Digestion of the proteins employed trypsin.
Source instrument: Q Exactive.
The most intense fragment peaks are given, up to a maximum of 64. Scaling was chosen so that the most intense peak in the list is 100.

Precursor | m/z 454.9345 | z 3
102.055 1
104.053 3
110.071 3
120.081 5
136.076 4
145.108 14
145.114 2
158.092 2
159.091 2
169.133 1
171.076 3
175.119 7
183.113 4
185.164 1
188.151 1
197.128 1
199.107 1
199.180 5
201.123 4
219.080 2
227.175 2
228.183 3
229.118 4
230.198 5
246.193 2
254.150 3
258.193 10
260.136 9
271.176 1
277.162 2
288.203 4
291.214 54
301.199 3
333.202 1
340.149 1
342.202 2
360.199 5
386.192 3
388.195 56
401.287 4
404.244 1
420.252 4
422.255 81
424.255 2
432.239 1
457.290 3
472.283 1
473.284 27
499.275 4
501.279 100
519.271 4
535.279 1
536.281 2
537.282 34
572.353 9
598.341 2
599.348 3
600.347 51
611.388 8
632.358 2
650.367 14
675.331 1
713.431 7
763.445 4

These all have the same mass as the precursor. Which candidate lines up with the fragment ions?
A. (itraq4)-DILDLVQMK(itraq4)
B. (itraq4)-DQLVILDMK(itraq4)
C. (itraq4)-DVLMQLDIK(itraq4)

B fits best. How many b and y ions does each candidate match? 3 for A, 10 for B and 3 for C.

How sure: confident, 99%
Annotated peaks:
| m/z | ion |
|---|---|
| 104.05 | imm(M) |
| 145.11 | tag ion |
| 199.18 | IL-CO internal |
| 201.12 | LD-CO internal |
| 227.18 | IL internal |
| 229.12 | LD internal |
| 260.14 | b1 |
| 291.21 | y1 |
| 342.20 | ILD internal |
| 360.20 | a2 |
| 388.20 | b2 |
| 404.24 | y2-H2O |
| 422.26 | y2 |
| 473.28 | a3 |
| 501.28 | b3 |
| 519.27 | y3-H2O |
| 537.28 | y3 |
| 572.35 | a4 |
| 600.35 | b4 |
| 632.36 | y4-H2O |
| 650.37 | y4 |
| 713.43 | b5 |
| 763.45 | y5 |